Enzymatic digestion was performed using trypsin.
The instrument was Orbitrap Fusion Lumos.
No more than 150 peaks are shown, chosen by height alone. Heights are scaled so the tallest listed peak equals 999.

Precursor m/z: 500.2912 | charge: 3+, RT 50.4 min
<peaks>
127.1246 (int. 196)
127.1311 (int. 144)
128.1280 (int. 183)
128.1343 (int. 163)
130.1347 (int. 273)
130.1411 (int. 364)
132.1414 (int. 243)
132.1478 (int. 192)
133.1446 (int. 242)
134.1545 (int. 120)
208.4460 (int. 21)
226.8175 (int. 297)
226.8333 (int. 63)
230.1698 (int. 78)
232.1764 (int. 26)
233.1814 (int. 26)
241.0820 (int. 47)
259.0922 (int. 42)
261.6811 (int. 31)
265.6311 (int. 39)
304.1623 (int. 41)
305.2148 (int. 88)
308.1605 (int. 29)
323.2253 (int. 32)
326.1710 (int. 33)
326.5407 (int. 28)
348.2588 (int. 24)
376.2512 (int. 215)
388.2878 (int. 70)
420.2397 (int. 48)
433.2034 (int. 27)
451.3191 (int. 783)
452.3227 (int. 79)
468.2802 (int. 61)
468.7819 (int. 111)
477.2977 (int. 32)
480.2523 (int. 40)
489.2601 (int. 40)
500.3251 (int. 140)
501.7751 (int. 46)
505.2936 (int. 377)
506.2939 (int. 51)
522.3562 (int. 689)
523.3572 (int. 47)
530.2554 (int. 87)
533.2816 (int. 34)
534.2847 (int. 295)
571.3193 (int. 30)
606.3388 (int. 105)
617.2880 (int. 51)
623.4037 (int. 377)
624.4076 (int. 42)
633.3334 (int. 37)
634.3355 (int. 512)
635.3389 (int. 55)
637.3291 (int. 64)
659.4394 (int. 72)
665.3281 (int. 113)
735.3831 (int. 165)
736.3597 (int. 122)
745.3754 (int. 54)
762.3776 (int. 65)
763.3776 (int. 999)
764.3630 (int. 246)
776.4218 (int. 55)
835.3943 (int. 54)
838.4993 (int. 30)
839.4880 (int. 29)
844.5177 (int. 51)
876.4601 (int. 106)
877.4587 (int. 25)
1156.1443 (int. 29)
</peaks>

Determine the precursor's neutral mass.
1497.852 Da, found by subtracting 1.00728 from the m/z and multiplying the difference by 3.

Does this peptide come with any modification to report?
Yes, namely a TMTpro tag on the N-terminus and a TMTpro tag on K8.

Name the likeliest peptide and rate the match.
(+304.21)-AEEELTAK(+304.21)
Reliability: very strong, 99%

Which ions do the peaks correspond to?
763.38 (b4), 451.32 (y1), 522.36 (y2), 634.34 (b3), 623.40 (y3), 505.29 (b2), 130.14 (tag reporter), 130.13 (tag reporter), 132.14 (tag reporter), 133.14 (tag reporter), 376.25 (b1), 127.12 (tag reporter), 132.15 (tag reporter), 128.13 (tag reporter), 735.38 (a4), 128.13 (tag reporter), 127.13 (tag reporter), 134.15 (tag reporter), 876.46 (b5), 606.34 (a3), 305.21 (whole tag), 452.32 (y1+i), 635.34 (b3+i), 506.29 (b2+i), 523.36 (y2+i), 241.08 (internal-EE-18), 259.09 (internal-EE), 624.41 (y3+i), 477.30 (a2), 261.68 (y2(2+)), 877.46 (b5+i), 348.26 (a1)

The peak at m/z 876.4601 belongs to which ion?
It is b5 at m/z 876.4601: the first 5 residues (AEEEL), charge 1+.

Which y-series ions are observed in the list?
y1, y2 and y3.

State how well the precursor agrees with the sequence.
Calc. m/z 500.2918, error -1.2 ppm.

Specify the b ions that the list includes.
b1, b2, b3, b4 and b5.